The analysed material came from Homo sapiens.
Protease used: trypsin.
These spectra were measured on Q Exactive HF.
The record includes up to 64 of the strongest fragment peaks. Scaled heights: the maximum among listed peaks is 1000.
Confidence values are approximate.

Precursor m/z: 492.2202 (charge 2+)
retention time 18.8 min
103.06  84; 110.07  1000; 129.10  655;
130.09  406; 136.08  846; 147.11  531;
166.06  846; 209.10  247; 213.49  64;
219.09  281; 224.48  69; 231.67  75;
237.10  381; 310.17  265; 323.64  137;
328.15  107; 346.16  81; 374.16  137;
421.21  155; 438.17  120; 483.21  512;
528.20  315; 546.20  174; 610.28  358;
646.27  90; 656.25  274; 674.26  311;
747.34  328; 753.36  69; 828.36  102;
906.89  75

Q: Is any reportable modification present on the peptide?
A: Yes, the peptide bears formylation on the N-terminus.

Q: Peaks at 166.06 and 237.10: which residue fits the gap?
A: It works out to 71.04, which fits alanine (A) (residue mass 71.04).

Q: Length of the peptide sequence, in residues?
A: The peptide has 8 residues.

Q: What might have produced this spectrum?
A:
  [Formyl]-HAHGDQYK	probable

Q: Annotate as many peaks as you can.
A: 110.07 Imm-H; 136.08 Imm-Y; 166.06 b_1; 129.10 y_1-H2O; 147.11 y_1; 483.21 prec-H2O(2+); 130.09 y_1-NH3; 237.10 b_2; 610.28 y_5; 747.34 y_6; 674.26 b_6; 219.09 b_2-H2O; 656.25 b_6-H2O; 310.17 y_2; 209.10 a_2; 546.20 b_5; 421.21 y_3-NH3; 374.16 b_3; 438.17 internal-HGDQ; 646.27 a_6; 346.16 a_3

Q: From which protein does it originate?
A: Isocitrate dehydrogenase [NADP], mitochondrial (IDH2, P48735), residues 173 to 180.

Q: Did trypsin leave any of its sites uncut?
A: Count: 0.